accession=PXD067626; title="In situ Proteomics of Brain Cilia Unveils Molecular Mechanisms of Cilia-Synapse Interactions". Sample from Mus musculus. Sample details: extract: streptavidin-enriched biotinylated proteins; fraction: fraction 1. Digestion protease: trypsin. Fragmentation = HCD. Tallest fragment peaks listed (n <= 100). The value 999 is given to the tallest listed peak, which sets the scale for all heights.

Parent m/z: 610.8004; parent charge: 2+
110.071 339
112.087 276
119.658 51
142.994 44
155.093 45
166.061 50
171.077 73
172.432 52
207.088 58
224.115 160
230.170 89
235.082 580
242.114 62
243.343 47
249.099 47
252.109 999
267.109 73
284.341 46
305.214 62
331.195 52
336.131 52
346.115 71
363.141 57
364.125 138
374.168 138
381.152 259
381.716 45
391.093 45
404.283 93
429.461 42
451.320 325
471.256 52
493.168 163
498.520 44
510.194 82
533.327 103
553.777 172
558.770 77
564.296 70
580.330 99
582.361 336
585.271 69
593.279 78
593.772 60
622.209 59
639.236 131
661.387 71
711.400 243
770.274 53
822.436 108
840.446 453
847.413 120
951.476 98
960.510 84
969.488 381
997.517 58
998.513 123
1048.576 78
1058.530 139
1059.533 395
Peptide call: NHEEEMK[+304.2071]
Reliability: confident, 99%
Mods: a TMTpro tag on K7
Molecular formula: C44[13C]7H82N12[15N]2O18S
Precursor error: +2.8 ppm
Precursor neutral mass: 1219.586 Da
Residues the ladder does not order: none
Identified fragments:
m/z 110.071: imm. H
m/z 224.115: a2
m/z 235.082: b2-17
m/z 249.099: int(HE-18)
m/z 252.109: b2
m/z 267.109: int(HE)
m/z 305.214: intact tag
m/z 363.141: b3-18
m/z 364.125: b3-17
m/z 381.152: b3
m/z 451.320: y1
m/z 493.168: b4-17
m/z 510.194: b4
m/z 553.777: y6^2
m/z 582.361: y2
m/z 622.209: b5-17
m/z 639.236: b5
m/z 711.400: y3
m/z 770.274: b6
m/z 822.436: y4-18
m/z 840.446: y4
m/z 951.476: y5-18
m/z 969.488: y5